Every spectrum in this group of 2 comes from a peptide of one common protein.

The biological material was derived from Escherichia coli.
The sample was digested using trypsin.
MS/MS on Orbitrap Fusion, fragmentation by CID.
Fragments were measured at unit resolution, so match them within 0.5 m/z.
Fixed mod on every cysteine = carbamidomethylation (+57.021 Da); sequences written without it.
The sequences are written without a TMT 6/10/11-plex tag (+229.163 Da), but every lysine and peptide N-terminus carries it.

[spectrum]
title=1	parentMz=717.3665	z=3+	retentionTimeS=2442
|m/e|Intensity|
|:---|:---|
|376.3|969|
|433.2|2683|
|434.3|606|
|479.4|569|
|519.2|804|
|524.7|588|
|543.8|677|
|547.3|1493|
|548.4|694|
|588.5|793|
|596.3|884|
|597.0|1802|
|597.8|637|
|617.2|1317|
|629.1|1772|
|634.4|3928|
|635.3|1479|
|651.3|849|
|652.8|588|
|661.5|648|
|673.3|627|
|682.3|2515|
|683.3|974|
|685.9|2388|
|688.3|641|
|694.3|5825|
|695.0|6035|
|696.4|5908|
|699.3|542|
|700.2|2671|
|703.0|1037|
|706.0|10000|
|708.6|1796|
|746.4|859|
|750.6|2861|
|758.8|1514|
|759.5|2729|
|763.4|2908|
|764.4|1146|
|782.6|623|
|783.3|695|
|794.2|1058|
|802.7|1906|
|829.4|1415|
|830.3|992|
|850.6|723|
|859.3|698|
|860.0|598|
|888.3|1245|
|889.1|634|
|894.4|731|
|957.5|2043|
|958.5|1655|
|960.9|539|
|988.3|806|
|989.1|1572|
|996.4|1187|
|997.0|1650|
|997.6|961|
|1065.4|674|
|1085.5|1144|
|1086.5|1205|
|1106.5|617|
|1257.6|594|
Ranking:
- FAAYFQQGNMESNGK (confident)
Ions assigned: 376.3 = y1, 433.2 = y2, 434.3 = y2 isotope, 519.2 = b3, 547.3 = y3, 548.4 = y3 isotope, 629.1 = b9++, 634.4 = y4, 635.3 = y4 isotope, 661.5 = y10++, 682.3 = b4, 683.3 = b4 isotope, 694.3 = b10++, 746.4 = y5-NH3, 758.8 = b11++, 763.4 = y5, 764.4 = y5 isotope, 802.7 = b12++, 829.4 = b5, 859.3 = b13++, 894.4 = y6, 957.5 = b6, 1065.4 = y8, 1085.5 = b7

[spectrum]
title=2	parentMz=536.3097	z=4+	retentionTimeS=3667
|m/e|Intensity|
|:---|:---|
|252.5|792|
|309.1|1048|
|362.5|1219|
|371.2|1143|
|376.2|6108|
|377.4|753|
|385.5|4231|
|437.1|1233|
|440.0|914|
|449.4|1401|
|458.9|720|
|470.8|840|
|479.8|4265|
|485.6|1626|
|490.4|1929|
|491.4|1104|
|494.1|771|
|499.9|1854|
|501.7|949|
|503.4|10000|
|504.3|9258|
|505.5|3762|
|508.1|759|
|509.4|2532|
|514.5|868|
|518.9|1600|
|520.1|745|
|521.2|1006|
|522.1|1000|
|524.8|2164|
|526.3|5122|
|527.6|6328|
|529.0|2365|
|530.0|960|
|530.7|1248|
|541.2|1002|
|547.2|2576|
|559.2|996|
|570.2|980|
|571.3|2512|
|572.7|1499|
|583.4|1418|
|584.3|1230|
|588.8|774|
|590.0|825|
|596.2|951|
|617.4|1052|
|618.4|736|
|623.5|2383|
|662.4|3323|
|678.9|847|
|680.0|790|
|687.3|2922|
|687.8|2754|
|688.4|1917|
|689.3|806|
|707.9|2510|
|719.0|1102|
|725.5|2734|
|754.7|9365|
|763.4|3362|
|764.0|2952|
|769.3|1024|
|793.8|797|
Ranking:
- NINPTQTAAWQALQK (confident)
Ions assigned: 252.5 = y2++, 376.2 = y1, 377.4 = y1 isotope, 499.9 = b7++, 526.3 = b8-H2O++, 571.3 = b3, 572.7 = y8++, 617.4 = y3, 623.5 = y9++, 763.4 = b12++, 769.3 = b5

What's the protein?
Glucose-6-phosphate isomerase (pgi, P0A6T2).

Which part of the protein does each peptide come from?
NINPTQTAAWQALQK (3-17), FAAYFQQGNMESNGK (345-359).

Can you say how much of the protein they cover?
Residue count: 30 covered of 549 total (5%).